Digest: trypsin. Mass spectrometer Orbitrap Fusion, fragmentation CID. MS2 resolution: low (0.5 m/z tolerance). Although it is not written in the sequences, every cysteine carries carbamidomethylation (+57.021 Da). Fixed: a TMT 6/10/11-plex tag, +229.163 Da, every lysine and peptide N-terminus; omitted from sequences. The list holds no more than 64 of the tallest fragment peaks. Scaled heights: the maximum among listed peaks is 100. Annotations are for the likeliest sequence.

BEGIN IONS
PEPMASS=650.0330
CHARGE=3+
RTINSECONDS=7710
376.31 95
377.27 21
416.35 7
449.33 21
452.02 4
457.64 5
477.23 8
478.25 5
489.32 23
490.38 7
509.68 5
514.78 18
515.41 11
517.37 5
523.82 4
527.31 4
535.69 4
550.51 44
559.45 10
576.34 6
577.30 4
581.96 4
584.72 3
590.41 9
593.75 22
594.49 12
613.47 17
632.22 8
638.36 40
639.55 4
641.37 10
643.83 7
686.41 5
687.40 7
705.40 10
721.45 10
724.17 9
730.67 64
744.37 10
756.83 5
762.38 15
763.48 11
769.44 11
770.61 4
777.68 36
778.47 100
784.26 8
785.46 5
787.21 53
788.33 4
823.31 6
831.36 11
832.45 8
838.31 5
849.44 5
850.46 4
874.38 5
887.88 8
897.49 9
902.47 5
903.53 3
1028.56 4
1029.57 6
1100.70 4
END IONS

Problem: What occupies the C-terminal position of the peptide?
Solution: K (lysine).

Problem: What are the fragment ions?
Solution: 376.31 -> y1, 377.27 -> y1 13C, 449.33 -> b6^2, 489.32 -> y2, 490.38 -> y2 13C, 514.78 -> b7^2, 527.31 -> b3, 550.51 -> b8^2, 590.41 -> y3, 593.75 -> b9^2, 613.47 -> b10-H2O^2, 638.36 -> b4-H2O, 639.55 -> b4-H2O 13C, 687.40 -> y4-H2O, 705.40 -> y4, 721.45 -> b12-H2O^2, 730.67 -> b12^2, 744.37 -> y5-H2O, 762.38 -> y5, 787.21 -> b13^2, 831.36 -> y6-H2O, 849.44 -> y6, 897.49 -> b6, 902.47 -> y7-H2O, 903.53 -> y7-H2O 13C, 1028.56 -> b7

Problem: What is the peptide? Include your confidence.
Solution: SPLEQLMASGDTIK
Confidence: 99%

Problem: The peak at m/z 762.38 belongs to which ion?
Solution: m/z 762.38 is due to y5, that is, the last 5 residues (GDTIK), charge 1+.

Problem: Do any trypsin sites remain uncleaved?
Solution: No site was missed.